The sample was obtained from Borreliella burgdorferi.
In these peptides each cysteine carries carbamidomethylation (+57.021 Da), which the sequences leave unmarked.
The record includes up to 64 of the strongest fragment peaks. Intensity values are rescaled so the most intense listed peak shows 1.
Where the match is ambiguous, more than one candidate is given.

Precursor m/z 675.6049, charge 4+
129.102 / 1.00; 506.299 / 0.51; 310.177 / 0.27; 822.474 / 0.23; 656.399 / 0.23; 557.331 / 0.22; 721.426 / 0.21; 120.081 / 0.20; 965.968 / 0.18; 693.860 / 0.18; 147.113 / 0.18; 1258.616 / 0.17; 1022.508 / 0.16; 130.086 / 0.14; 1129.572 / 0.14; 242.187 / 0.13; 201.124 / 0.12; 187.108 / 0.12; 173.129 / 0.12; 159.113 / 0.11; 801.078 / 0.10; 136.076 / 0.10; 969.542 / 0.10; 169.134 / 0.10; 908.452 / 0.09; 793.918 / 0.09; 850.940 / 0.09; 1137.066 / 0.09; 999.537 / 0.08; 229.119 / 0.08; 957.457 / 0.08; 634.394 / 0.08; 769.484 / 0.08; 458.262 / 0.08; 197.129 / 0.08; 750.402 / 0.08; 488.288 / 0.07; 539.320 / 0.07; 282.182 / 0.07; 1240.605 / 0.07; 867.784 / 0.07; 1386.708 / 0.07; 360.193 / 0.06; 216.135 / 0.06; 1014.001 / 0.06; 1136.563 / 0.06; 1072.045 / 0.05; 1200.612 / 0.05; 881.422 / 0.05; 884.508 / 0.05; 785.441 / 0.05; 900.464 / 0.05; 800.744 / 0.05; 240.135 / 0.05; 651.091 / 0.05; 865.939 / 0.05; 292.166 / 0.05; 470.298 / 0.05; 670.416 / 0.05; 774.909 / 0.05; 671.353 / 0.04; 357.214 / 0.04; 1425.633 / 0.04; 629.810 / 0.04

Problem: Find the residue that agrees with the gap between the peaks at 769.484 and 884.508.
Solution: It works out to 115.024, which fits aspartate (D) (residue mass 115.027).

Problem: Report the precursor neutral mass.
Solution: 2698.390 Da, from (m/z − 1.00728) × 4.

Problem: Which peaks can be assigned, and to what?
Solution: 120.081 [imm(F)], 129.102 [y1-18], 130.086 [y1-17], 136.076 [imm(Y)], 147.113 [y1], 159.113 [a2], 169.134 [internal-PV-28], 173.129 [internal-SL-28], 187.108 [b2], 197.129 [internal-PV], 201.124 [internal-SL], 216.135 [internal-SK], 229.119 [internal-EV], 242.187 [internal-LK], 282.182 [b3-18], 292.166 [y2-18], 310.177 [y2], 357.214 [internal-KEV], 360.193 [internal-PVY], 458.262 [internal-SLKE], 470.298 [internal-LKEV], 488.288 [y4-18], 506.299 [y4], 539.320 [b5-18], 557.331 [b5], 629.810 [y10^2], 634.394 [y5], 656.399 [b6], 671.353 [parent-17^4], 693.860 [y11^2], 721.426 [y6], 750.402 [y12^2], 769.484 [b7], 793.918 [y13^2], 800.744 [y20^3], 801.078 [y20^3 iso1], 822.474 [y7], 850.940 [y14^2], 865.939 [b15^2], 884.508 [b8], 900.464 [parent^3], 908.452 [y15^2], 957.457 [y16-17^2], 965.968 [y16^2], 969.542 [y8], 999.537 [b9], 1014.001 [y17-17^2], 1022.508 [y17^2], 1072.045 [y18^2], 1129.572 [y9], 1136.563 [y19^2], 1137.066 [y19^2 iso1], 1200.612 [b11], 1240.605 [y10-18], 1258.616 [y10], 1386.708 [y11]

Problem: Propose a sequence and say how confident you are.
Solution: VSLKEVLDDNSLKECFTSKPVYK
Assignment confidence: very strong

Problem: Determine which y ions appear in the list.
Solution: y1, y2, y4, y5, y6, y7, y8, y9, y10, y11, y12, y13, y14, y15, y16, y17, y18, y19 and y20.